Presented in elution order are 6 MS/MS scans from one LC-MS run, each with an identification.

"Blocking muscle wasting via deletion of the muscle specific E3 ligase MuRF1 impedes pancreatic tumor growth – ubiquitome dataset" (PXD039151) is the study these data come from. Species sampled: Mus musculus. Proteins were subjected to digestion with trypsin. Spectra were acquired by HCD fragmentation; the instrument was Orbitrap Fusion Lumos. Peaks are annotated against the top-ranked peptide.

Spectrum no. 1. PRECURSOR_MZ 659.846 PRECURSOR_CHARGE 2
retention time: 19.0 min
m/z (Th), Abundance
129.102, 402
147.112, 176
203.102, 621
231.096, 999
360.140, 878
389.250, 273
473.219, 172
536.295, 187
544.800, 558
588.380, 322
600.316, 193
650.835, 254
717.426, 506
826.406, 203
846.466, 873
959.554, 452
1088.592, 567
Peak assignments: 129.10 [y1-H2O]; 147.11 [y1]; 203.10 [a2]; 231.10 [b2]; 360.14 [b3]; 389.25 [y2]; 473.22 [b4]; 544.80 [y8(2+)]; 588.38 [y4]; 600.32 [y9-H2O(2+)]; 650.84 [p-H2O(2+)]; 717.43 [y5]; 846.47 [y6]; 959.55 [y7]; 1088.59 [y8]
Interpretation: TEELEEAKK(+114.04)K
Probability: 0.95
Not ruled out: n/a

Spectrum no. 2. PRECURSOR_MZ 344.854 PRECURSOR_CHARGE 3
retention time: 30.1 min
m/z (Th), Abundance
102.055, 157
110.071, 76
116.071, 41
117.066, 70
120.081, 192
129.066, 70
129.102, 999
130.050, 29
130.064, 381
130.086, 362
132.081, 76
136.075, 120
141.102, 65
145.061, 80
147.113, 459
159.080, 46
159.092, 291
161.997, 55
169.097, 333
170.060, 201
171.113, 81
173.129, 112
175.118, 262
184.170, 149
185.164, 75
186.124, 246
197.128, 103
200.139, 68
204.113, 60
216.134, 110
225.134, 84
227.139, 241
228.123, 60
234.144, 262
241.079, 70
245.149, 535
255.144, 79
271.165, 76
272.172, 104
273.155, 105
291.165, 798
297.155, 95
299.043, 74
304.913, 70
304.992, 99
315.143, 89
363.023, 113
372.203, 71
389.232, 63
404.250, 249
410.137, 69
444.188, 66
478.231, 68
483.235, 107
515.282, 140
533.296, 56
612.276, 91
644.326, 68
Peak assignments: 102.06 [imm(E)]; 129.10 [y1-H2O]; 130.09 [y1-NH3]; 147.11 [y1]; 159.09 [imm(W)]; 169.10 [b2-NH3]; 186.12 [b2]; 216.13 [y2-H2O]; 234.14 [y2]; 273.16 [y3-H2O]; 291.17 [y3]; 372.20 [b3]; 404.25 [y4]; 444.19 [int WQE]; 483.24 [b4-NH3]; 515.28 [y5-H2O]; 533.30 [y5]; 612.28 [b5-NH3]; 644.33 [y6-NH3]
Interpretation: GKWQELGSK
Probability: 0.99
Not ruled out: n/a

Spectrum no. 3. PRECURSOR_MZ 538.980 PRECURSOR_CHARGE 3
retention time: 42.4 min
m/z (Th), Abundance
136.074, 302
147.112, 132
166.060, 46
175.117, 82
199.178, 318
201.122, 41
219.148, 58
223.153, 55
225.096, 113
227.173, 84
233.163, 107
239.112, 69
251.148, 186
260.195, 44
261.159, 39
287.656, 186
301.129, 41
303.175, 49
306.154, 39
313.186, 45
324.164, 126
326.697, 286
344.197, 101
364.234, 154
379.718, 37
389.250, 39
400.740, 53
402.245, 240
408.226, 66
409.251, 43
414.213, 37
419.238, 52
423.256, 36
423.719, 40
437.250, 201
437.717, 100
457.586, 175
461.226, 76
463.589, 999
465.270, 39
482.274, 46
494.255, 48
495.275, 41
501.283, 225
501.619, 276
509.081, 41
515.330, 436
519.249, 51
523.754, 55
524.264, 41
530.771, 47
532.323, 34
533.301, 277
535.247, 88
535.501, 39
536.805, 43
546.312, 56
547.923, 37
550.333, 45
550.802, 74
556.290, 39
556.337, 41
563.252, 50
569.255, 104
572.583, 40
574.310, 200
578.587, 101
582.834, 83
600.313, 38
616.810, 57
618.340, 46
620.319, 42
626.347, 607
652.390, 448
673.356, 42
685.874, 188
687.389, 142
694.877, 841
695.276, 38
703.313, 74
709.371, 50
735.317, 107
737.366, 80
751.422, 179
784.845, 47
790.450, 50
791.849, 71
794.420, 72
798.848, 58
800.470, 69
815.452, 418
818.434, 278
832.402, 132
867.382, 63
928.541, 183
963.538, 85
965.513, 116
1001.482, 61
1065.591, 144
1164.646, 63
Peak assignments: 136.07 [imm(Y)]; 175.12 [y1]; 199.18 [a2]; 223.15 [int LH-CO]; 225.10 [int HS]; 227.17 [b2]; 251.15 [int LH]; 301.13 [int YH]; 303.18 [y2]; 306.15 [int HSV-H2O]; 324.16 [int HSV]; 326.70 [y5(2+)]; 344.20 [b6(2+)]; 364.23 [b3]; 400.74 [b7(2+)]; 402.25 [y3]; 408.23 [y6(2+)]; 414.21 [int HLY]; 437.25 [int LHSV]; 461.23 [int HSVH]; 463.59 [y11(3+)]; 482.27 [b8(2+)]; 501.28 [y12(3+)]; 501.62 [y12(3+) 13C]; 515.33 [y4]; 532.32 [b5-H2O]; 533.30 [y8(2+)]; 550.33 [b5]; 550.80 [b9(2+)]; 582.83 [y9(2+)]; 626.35 [y10(2+)]; 652.39 [y5]; 685.87 [y11-H2O(2+)]; 687.39 [b6]; 694.88 [y11(2+)]; 751.42 [y12(2+)]; 800.47 [b7]; 815.45 [y6]; 928.54 [y7]; 963.54 [b8]; 1065.59 [y8]; 1164.65 [y9]
Interpretation: ILHSVHLYHIVQR
Probability: 0.99
Not ruled out: n/a

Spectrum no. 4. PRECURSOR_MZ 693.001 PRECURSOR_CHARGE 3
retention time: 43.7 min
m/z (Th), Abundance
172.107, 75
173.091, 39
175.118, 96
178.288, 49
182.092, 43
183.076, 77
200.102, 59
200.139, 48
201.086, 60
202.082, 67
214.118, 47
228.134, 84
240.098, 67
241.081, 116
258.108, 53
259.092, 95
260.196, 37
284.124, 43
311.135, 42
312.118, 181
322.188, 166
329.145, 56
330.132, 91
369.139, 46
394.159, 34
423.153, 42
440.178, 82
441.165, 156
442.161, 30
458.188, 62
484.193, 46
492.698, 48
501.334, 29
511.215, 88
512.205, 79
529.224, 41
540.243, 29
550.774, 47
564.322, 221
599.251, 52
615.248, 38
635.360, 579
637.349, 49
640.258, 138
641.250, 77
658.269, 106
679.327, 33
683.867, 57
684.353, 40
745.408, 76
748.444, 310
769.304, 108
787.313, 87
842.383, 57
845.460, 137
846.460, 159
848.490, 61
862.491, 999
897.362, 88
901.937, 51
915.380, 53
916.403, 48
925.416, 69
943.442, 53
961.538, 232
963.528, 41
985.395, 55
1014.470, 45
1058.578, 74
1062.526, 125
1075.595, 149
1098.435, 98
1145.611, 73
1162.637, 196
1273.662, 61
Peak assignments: 172.11 [a2]; 173.09 [int AE-CO]; 175.12 [y1]; 182.09 [b2-H2O]; 183.08 [b2-NH3]; 200.10 [b2]; 200.14 [int NL-CO]; 201.09 [int AE]; 202.08 [int SN]; 214.12 [int NV]; 228.13 [int NL]; 240.10 [int EQ-H2O]; 241.08 [int EE-H2O]; 258.11 [int EQ]; 259.09 [int EE]; 311.14 [b3-H2O]; 312.12 [b3-NH3]; 322.19 [y2]; 329.15 [b3]; 440.18 [b4-H2O]; 441.17 [b4-NH3]; 458.19 [b4]; 511.22 [b5-H2O]; 512.21 [b5-NH3]; 529.22 [b5]; 564.32 [y3]; 635.36 [y4]; 640.26 [b6-H2O]; 658.27 [b6]; 748.44 [y5]; 769.30 [b7-H2O]; 787.31 [b7]; 845.46 [y6-NH3]; 862.49 [y6]; 897.36 [b8-H2O]; 915.38 [b8]; 943.44 [b16-NH3(2+)]; 1058.58 [y8-NH3]; 1075.60 [y8]; 1098.44 [b10-H2O]; 1145.61 [y9-NH3]; 1162.64 [y9]; 1273.66 [y10-NH3]
Interpretation: QAEEAEEQSNVNLAK(+114.04)FR
Probability: 0.99
Not ruled out: n/a

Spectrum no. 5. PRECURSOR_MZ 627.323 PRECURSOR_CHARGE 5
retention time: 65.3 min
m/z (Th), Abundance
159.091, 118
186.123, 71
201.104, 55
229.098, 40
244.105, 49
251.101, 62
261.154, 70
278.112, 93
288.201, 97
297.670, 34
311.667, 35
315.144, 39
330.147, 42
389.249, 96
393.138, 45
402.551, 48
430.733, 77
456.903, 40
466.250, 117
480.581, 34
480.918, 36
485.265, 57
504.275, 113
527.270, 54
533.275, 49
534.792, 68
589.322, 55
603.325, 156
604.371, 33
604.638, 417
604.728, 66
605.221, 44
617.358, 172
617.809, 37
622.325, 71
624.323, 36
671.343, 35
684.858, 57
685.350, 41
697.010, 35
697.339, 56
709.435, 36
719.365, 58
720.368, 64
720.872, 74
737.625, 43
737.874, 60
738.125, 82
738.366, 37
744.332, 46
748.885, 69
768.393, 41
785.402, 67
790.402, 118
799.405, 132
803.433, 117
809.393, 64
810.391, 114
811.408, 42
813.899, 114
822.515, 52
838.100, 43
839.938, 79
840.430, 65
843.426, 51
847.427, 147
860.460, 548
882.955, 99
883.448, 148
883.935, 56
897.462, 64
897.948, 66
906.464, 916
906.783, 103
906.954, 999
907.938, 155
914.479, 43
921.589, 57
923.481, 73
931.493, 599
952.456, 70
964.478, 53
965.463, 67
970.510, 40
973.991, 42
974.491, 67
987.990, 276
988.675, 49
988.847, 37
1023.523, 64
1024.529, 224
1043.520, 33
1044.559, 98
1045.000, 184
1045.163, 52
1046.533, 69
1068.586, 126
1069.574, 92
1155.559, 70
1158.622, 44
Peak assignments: 159.09 [imm(W)]; 186.12 [b2]; 244.11 [int GW]; 261.15 [y2]; 278.11 [int YN]; 311.67 [b6(2+)]; 315.14 [int AGW]; 389.25 [y3]; 393.14 [int DYN]; 402.55 [b11(3+)]; 430.73 [y7(2+)]; 456.90 [b12(3+)]; 466.25 [y8(2+)]; 480.58 [b13(3+)]; 480.92 [b13(3+) 13C]; 485.27 [b5]; 504.28 [y4]; 533.28 [b15(3+)]; 534.79 [b10(2+)]; 603.33 [b11(2+)]; 604.64 [b17(3+)]; 617.36 [y5]; 622.33 [b6]; 684.86 [b12(2+)]; 697.01 [b19(3+)]; 697.34 [b19(3+) 13C]; 720.37 [b13(2+)]; 720.87 [b13(2+) 13C]; 748.89 [b14(2+)]; 768.39 [y13(2+)]; 790.40 [b15-H2O(2+)]; 799.41 [b15(2+)]; 803.43 [y6]; 810.39 [y14-NH3(2+)]; 839.94 [b16-H2O(2+)]; 840.43 [b16-NH3(2+)]; 843.43 [y7-NH3]; 847.43 [y15(2+)]; 860.46 [y7]; 882.96 [y16(2+)]; 883.45 [y23(3+)]; 897.46 [b17-H2O(2+)]; 897.95 [b17-NH3(2+)]; 906.46 [b17(2+)]; 914.48 [y8-NH3]; 931.49 [y8]; 964.48 [y17(2+)]; 987.99 [b18(2+)]; 1045.00 [b19(2+)]; 1068.59 [b10]; 1158.62 [y10]
Interpretation: GKVEAHFSLVHYAGTVDYNIAGWLDKNK
Probability: 0.99
Not ruled out: n/a

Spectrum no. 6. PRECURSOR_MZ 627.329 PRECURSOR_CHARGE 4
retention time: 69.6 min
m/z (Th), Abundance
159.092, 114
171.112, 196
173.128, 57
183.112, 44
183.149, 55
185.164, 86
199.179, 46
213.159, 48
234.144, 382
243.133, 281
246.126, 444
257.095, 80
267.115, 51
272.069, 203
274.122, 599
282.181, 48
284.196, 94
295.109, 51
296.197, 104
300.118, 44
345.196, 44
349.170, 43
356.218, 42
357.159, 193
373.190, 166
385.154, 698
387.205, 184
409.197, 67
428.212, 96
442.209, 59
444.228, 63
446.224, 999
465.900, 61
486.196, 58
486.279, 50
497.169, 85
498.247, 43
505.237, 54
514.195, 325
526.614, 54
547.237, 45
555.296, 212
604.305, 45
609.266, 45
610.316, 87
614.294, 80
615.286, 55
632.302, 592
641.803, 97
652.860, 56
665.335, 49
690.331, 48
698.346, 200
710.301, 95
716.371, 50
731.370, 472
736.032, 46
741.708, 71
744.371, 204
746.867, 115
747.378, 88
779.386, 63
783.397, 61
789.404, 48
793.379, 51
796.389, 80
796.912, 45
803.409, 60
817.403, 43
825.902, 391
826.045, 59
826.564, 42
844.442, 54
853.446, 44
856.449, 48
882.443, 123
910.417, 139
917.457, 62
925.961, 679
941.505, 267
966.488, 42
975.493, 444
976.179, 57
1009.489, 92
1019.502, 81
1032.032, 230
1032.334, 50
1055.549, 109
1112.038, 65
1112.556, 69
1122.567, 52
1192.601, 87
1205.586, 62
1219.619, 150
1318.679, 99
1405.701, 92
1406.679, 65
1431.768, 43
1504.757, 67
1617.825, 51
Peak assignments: 159.09 [imm(W)]; 171.11 [b2]; 185.16 [int LV-CO]; 213.16 [int LV]; 234.14 [y2]; 246.13 [int IC(+57.02)-CO]; 274.12 [int IC(+57.02)]; 284.20 [b3]; 300.12 [int PDS]; 349.17 [y3]; 373.19 [int C(+57.02)LV]; 387.21 [int IIC(+57.02)]; 428.21 [y4-H2O]; 444.23 [b4]; 446.22 [y4]; 486.20 [int WPDS]; 614.29 [y5-H2O]; 632.30 [y5]; 665.34 [y11(2+)]; 731.37 [y6]; 741.71 [y19(3+)]; 744.37 [y13(2+)]; 783.40 [b14(2+)]; 825.90 [y14(2+)]; 882.44 [y15(2+)]; 925.96 [y16(2+)]; 941.51 [y8]; 966.49 [y17-H2O(2+)]; 975.49 [y17(2+)]; 1032.03 [y18(2+)]; 1055.55 [y9]; 1192.60 [y10]
Interpretation: GIIC(+57.02)LVSIYGTHHNPIVWPDSK
Probability: 0.99
Not ruled out: n/a